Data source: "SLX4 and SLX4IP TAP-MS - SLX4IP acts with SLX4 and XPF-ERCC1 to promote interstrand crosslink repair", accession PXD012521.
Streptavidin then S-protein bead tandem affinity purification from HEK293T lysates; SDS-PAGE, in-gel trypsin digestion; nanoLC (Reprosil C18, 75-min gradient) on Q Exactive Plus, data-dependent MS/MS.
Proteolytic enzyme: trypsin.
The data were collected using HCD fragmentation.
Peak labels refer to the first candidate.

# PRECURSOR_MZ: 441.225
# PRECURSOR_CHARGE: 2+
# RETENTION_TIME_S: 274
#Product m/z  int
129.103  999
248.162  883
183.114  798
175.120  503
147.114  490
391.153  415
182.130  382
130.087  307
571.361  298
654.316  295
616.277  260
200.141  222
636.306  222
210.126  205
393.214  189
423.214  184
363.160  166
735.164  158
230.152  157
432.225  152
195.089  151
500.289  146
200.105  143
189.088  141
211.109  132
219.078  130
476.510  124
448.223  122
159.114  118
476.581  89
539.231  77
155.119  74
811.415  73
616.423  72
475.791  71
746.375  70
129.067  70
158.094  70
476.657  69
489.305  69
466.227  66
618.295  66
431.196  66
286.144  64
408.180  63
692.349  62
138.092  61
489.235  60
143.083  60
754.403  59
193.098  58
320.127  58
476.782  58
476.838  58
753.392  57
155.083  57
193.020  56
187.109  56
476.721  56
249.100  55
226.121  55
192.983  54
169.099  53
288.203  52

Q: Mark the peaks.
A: [(129.103, "y1-H2O"), (130.087, "y1-NH3"), (147.114, "y1"), (200.141, "a2"), (210.126, "b2-H2O"), (211.109, "b2-NH3"), (230.152, "y2-H2O"), (248.162, "y2"), (432.225, "precursor-H2O(2+)"), (448.223, "y3-H2O"), (466.227, "y3"), (616.277, "b5-H2O"), (636.306, "y5-H2O"), (654.316, "y5"), (753.392, "y6")]

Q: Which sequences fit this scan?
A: QVSTW[+31.9898]TK, 0.90

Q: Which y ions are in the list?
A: y1, y2, y3, y5 and y6.

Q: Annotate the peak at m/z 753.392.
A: The ion y6 gives the peak at m/z 753.392; it corresponds to the last 6 residues (VSTWTK), charge 1+.

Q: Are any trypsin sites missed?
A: No, none.

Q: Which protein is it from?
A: Acyl-CoA dehydrogenase family member 11 (ACAD11, Q709F0), residues 179 to 185.